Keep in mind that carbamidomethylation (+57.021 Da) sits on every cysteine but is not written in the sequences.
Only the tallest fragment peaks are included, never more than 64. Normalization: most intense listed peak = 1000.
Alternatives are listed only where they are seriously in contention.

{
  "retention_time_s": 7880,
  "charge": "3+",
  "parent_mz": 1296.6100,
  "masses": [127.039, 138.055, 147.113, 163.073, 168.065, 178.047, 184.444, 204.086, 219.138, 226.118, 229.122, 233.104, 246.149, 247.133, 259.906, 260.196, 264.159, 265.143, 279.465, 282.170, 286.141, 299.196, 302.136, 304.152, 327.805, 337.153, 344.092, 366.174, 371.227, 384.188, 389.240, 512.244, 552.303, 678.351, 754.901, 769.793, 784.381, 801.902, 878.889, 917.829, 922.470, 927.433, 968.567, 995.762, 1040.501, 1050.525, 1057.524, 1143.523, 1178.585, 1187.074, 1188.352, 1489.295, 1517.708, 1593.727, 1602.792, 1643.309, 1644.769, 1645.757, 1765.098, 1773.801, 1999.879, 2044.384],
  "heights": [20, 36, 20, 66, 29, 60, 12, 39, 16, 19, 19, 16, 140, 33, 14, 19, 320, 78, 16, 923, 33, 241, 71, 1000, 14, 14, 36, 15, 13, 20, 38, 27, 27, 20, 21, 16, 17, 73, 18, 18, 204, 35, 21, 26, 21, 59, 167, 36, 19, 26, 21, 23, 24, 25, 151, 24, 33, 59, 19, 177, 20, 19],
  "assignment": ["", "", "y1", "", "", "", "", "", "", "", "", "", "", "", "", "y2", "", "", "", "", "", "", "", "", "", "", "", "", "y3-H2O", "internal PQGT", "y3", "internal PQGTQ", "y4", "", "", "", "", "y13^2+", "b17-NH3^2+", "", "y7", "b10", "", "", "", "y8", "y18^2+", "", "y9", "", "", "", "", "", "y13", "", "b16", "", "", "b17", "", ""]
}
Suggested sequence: SGGSNAEPARPDITYQEPQGTQPAQQQQPCLYEIK at M+1 (unlikely); or SGGSNAEPARPDITYQ(+0.98)EPQGTQPAQQQQPCLYEIK (unlikely); or SGGSNAEPARPDITYQEPQ(+0.98)GTQPAQQQQPCLYEIK (unlikely); or SGGSNAEPARPDITYQEPQGTQ(+0.98)PAQQQQPCLYEIK (unlikely)
Precursor neutral mass: 3886.808 Da (M+1 peak)

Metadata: Taxonomy: Homo sapiens. The sample: strain: RPE-1; material: cells; time: 2 h chase. Dissociation method: HCD.